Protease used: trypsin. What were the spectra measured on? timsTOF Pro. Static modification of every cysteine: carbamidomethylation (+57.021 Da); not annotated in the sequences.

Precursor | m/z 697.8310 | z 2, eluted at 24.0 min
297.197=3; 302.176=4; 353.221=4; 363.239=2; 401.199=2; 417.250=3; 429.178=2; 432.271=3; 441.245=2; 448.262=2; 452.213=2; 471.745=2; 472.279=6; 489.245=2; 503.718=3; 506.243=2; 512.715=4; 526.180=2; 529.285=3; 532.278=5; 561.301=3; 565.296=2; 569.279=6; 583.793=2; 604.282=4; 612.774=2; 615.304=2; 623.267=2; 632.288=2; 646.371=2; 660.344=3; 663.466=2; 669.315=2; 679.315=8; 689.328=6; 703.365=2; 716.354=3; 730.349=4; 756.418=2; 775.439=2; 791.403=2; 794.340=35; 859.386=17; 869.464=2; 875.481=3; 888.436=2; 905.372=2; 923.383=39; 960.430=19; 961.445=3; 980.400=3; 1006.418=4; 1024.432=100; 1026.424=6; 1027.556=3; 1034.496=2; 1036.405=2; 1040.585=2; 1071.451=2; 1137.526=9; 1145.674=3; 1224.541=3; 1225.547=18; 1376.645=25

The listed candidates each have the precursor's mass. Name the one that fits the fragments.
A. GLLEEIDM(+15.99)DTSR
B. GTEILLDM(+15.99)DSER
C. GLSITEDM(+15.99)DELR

GLSITEDM(+15.99)DELR, option C. Series b and y, matched ions: 3 for A, 2 for B and 13 for C.

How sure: almost certain
Annotated peaks: 353.221 is b4-H2O+; 417.250 is y3+; 472.279 is b5+; 503.718 is y8-H2O++; 512.715 is y8++; 532.278 is y4+; 612.774 is y10++; 669.315 is y11++; 679.315 is y5+; 689.328 is p-NH3++; 716.354 is b7+; 794.340 is y6+; 859.386 is y7-CH4SO+; 905.372 is y7-H2O+; 923.383 is y7+; 960.430 is y8-CH4SO+; 1006.418 is y8-H2O+; 1024.432 is y8+; 1137.526 is y9+; 1224.541 is y10+